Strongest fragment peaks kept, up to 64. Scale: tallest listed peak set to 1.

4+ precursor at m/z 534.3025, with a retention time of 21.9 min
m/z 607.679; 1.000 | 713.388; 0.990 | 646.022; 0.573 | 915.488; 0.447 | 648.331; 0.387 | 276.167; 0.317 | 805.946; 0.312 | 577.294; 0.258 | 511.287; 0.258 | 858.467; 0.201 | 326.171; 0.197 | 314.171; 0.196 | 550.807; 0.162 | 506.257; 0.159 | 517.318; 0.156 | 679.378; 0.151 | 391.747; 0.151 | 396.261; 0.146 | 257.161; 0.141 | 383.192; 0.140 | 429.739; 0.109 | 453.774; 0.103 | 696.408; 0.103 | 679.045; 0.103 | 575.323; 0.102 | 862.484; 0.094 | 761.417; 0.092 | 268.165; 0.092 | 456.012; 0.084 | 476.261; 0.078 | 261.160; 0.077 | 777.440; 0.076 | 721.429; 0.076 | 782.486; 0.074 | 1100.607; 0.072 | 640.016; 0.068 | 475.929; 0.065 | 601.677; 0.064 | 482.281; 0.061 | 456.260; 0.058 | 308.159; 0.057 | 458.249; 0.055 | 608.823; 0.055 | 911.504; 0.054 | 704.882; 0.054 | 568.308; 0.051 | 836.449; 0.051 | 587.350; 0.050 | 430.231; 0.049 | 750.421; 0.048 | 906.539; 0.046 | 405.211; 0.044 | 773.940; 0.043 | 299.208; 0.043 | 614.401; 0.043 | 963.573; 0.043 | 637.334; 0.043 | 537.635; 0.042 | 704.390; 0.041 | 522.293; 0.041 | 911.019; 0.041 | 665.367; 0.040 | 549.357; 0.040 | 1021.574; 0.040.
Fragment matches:
268.165  int. PLG
276.167  y2
299.208  int. LGK
314.171  b3
326.171  int. DPL
383.192  int. DPLG
396.261  int. PLGK
405.211  y3
429.739  y8++
456.012  y18++++
456.260  y18++++ 13C
458.249  y9++
475.929  y14+++
476.261  y14+++ 13C
506.257  y4
511.287  int. PLDGK
522.293  y10++
537.635  y16+++
550.807  y11++
568.308  int. PLDGKG
575.323  y17+++
577.294  y5
607.679  y18+++
646.022  y19+++
648.331  y6
679.045  y20+++
679.378  y20+++ 13C
704.390  y14-H2O++
704.882  y14-NH3++
713.388  y14++
761.417  y7
777.440  y15++
805.946  y16++
858.467  y8
862.484  y17++
911.019  y18++
915.488  y9
1100.607  y11
Proposed sequence: VVDPLGKPLDGKGPIAATETR
Estimated confidence: near certain, 99%
Chemical formula: C94H160N26O30 | Calculated monoisotopic mass: 2133.1794 Da | Mass error: +0.7 ppm | Cleavages seen: 17 of 20 | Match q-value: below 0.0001 | Source protein: ATP synthase subunit alpha (atpA, Q07405) | Taxon: Myxococcus xanthus | Order not shown by the fragments: P8-D10, T20-R21

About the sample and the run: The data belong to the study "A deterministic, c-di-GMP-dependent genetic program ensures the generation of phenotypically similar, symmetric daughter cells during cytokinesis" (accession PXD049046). The sample under study is from Myxococcus xanthus. Conditions of this sample: material: cells; treatment: biotin 100 µM and cephalexin 35 µg/ml; time: 4 h; medium: 1% CTT liquid medium; extract: streptavidin enrichment of biotinylated proteins, on-bead tryptic digest. Proteolysis: trypsin. Acquired on Orbitrap Exploris 480 with HCD.